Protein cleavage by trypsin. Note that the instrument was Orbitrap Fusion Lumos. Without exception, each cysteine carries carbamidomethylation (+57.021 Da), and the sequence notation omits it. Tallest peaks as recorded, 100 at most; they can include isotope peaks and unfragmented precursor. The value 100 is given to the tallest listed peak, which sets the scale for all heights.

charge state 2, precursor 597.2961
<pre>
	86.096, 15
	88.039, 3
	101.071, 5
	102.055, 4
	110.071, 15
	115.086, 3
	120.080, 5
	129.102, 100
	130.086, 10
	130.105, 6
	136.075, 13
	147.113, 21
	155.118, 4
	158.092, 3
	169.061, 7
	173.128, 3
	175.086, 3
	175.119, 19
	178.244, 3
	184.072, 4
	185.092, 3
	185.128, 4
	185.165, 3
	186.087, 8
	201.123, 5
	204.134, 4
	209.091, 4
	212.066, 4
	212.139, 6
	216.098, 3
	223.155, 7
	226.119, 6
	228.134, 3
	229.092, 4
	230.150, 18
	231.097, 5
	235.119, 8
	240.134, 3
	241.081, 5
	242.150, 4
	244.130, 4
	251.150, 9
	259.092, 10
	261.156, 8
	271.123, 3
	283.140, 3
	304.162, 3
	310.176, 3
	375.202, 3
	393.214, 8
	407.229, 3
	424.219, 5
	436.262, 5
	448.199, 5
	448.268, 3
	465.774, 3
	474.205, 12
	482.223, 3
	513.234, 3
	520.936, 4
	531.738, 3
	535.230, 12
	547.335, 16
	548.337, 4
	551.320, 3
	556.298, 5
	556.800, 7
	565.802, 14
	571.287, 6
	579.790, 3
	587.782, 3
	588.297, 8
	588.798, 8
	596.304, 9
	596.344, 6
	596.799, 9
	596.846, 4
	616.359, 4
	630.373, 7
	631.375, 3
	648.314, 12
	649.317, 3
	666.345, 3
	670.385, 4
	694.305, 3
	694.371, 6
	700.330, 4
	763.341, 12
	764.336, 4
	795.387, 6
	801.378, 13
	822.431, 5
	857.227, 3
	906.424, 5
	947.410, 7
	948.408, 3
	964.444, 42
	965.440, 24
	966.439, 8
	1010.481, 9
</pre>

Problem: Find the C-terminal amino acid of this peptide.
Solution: K = lysine.

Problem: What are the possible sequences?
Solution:
#1 TKYTEFYNK - 0.99

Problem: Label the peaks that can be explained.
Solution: 147.113 y1; 261.156 y2; 424.219 y3; 571.287 y4; 700.330 y5; 801.378 y6; 964.444 y7; 230.150 b2; 393.214 b3; 129.102 y1-18; 130.086 y1-17; 244.130 y2-17; 947.410 y7-17; 212.139 b2-18; 375.202 b3-18; 102.055 imm. E; 120.080 imm. F; 136.075 imm. Y; 130.105 y1-18 13C; 948.408 y7-17 13C; 965.440 y7 13C; 966.439 y7 13C2

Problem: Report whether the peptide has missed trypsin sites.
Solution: 1, namely after K2.

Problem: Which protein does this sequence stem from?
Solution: starch synthase (CTM50_01900, A0A1P8JNM6), residues 259 to 267 (other genes whose proteins hold it: 4).

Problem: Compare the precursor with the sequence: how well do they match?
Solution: Using the theoretical m/z of 597.2955, one obtains an error of +1.0 ppm.

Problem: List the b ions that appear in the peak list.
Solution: b2 and b3.